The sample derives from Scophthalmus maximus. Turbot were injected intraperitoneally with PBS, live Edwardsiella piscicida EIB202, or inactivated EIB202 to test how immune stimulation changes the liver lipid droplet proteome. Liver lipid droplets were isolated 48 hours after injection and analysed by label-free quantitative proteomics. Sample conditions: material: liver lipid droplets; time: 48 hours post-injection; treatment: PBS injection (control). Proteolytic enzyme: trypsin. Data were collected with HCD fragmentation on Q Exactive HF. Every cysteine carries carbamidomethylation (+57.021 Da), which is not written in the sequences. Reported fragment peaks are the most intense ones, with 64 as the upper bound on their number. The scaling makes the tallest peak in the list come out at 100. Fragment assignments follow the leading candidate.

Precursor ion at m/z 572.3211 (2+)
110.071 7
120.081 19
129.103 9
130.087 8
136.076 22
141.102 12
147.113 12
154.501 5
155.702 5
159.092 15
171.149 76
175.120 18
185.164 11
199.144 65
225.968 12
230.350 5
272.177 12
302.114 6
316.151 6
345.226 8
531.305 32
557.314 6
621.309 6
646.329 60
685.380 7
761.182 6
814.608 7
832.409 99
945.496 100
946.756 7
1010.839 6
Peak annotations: 945.496 -> y_7, 832.409 -> y_6, 171.149 -> a_2, 199.144 -> b_2, 646.329 -> y_5, 531.305 -> y_4, 175.120 -> y_1, 159.092 -> W immonium, 345.226 -> y_3, 302.114 -> internal WD
Best candidate: VVIWDWAVR
ID confidence: 99%
Explained intensity: 72%; Backbone bonds with an ion: 6 of 8; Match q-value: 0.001; Order taken from the database: A7-V8